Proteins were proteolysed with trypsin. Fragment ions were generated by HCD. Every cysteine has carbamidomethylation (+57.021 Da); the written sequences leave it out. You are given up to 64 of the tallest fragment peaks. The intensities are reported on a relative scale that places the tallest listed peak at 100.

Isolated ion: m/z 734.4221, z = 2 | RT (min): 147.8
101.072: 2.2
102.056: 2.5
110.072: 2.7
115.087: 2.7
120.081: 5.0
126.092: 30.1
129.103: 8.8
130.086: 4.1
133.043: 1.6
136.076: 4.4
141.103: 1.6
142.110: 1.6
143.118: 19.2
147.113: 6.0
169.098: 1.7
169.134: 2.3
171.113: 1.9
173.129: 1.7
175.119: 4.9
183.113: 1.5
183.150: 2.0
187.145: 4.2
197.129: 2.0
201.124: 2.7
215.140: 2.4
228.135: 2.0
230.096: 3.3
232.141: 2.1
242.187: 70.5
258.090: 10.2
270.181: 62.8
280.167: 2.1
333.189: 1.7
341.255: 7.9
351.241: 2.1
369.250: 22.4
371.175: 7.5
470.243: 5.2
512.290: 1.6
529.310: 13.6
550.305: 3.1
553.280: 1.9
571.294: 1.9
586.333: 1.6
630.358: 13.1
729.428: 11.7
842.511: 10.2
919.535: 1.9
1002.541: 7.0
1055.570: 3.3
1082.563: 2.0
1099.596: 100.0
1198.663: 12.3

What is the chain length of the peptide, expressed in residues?
A total of 13 residues.

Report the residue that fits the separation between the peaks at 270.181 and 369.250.
A difference of 99.069 is observed; it matches valine (V), residue mass 99.068.

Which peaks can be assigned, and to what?
175.119: y1
232.141: y2
333.189: y3
529.310: y5
630.358: y6
729.428: y7
842.511: y8
1002.541: y9
1099.596: y10
550.305: y10++
1198.663: y11
171.113: b1
270.181: b2
369.250: b3
1082.563: y10-NH3
351.241: b3-H2O
143.118: a1
242.187: a2
341.255: a3
169.134: int VP-CO
173.129: int VT-CO
183.113: int VT-H2O
197.129: int VP
201.124: int VT
230.096: int PC-CO
258.090: int PC
371.175: int PCL
470.243: int VPCL
571.294: int PCLVT
133.043: immonium C(cam)

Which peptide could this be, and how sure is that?
  [+42.0106]-KVVPCLVTPVTGR - 0.98

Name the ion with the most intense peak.
Identity of m/z 1099.596: y10 - the last 10 residues (PCLVTPVTGR), charge 1+.

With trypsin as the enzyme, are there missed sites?
1 missed: after K1.

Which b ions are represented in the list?
b1, b2 and b3.